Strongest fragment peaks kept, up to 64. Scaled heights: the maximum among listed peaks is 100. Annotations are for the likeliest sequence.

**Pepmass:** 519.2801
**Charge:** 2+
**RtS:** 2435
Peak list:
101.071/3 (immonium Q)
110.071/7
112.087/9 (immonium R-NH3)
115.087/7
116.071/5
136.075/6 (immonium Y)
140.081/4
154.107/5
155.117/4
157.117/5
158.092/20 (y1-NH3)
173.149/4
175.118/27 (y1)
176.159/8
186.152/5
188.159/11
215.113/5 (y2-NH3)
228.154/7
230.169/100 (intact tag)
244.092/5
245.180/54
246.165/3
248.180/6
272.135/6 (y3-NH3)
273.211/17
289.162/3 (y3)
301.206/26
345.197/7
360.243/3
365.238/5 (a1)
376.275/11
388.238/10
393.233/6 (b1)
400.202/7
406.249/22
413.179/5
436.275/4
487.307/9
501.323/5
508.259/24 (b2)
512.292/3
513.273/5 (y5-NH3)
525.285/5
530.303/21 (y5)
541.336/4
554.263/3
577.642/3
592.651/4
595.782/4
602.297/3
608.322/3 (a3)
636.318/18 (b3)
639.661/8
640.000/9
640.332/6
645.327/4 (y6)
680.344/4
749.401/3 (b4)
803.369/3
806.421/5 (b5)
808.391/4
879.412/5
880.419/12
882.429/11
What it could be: {"[+229.1629]-YDQLGGR": "secure, 99%"}
Theoretical neutral mass: 1036.5504 Da; Precursor error: -4.6 ppm; Explained intensity: 43%; Cleavages seen: 6 of 6; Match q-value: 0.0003; From protein: WD repeat-containing protein 3 (Wdr3, Q8BHB4); Residues: 115-121; Protein's organism: Mus musculus

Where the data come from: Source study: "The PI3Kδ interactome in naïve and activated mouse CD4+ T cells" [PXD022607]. Source organism: Mus musculus. The sample: material: CD4+ T cell blasts; extract: streptavidin affinity purification; mixed: p110δ-AviTag vs control pull-down, unstimulated vs TCR-stimulated. Peptides were generated by digestion with trypsin. MS instrument: Q Exactive Plus | fragmentation: HCD.